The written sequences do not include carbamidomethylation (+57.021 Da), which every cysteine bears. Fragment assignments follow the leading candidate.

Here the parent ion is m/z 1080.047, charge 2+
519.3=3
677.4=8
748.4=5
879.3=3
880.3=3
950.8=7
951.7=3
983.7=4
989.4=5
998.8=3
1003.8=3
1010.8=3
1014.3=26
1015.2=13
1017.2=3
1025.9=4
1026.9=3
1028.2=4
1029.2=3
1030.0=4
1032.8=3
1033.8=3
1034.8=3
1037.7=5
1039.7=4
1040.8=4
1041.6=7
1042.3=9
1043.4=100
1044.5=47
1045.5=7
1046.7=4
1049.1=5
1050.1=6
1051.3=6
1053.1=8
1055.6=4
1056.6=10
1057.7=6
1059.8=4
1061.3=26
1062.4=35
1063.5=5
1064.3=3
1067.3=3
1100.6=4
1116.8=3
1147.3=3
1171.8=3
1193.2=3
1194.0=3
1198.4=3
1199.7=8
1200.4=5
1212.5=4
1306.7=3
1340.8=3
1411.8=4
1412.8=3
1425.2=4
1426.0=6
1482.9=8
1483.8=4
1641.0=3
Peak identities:
519.3 → y_4
677.4 → y_6
748.4 → y_7
983.7 → b_10
1340.8 → b_13
1411.8 → b_14
1482.9 → b_15
1641.0 → b_17
1412.8 → b_14 isotope
1483.8 → b_15 isotope
Possible identities:
* DASAVLLLAELDEAAGTSAWR (confidence 0.90)
PTMs: none
Formula: C94H151N25O33
Calculated monoisotopic mass: 2158.0906 Da
Matched intensity: 9%
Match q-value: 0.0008

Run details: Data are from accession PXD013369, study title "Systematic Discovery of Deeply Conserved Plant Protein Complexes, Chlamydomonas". The biological material was derived from Chlamydomonas reinhardtii. Digestion enzyme: trypsin. The fragment scans are low resolution (about ±0.5 m/z).